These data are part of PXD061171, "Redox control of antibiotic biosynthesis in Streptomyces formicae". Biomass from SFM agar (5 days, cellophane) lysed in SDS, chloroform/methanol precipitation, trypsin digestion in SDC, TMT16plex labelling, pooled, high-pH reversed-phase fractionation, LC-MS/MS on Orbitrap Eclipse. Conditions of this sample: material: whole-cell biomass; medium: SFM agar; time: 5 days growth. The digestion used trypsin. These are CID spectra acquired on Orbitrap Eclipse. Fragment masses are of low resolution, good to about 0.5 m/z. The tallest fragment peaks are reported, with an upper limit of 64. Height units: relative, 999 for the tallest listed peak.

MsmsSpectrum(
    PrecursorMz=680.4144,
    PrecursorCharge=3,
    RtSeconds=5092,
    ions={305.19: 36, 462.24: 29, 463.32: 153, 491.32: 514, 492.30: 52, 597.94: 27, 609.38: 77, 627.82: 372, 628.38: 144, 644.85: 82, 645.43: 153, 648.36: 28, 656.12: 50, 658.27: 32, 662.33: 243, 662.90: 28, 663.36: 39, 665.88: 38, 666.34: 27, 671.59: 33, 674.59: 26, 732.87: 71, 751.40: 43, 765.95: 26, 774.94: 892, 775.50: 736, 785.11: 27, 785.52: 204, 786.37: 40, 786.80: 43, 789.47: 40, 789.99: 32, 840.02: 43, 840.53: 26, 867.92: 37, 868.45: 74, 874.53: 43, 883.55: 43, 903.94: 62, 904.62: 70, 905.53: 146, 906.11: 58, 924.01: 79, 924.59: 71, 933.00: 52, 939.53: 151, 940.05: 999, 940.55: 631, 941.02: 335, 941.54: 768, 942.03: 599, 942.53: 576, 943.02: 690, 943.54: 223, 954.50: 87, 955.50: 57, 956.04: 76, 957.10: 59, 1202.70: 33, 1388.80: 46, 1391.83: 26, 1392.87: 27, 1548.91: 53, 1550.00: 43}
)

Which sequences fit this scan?
[TMTpro]-WPYAK[TMTpro]PLLTSVR (firm)

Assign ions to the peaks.
462.24: y4
463.32: a1
491.32: b1
492.30: b1 13C
609.38: y8(2+)
627.82: b5(2+)
644.85: y9(2+)
674.59: precursor-H2O(3+)
732.87: b7(2+)
751.40: b3
774.94: y11(2+)
785.52: y7
786.37: y7 13C
789.47: b8(2+)
840.02: b9(2+)
883.55: b10(2+)
933.00: b11(2+)
1548.91: y11
1550.00: y11 13C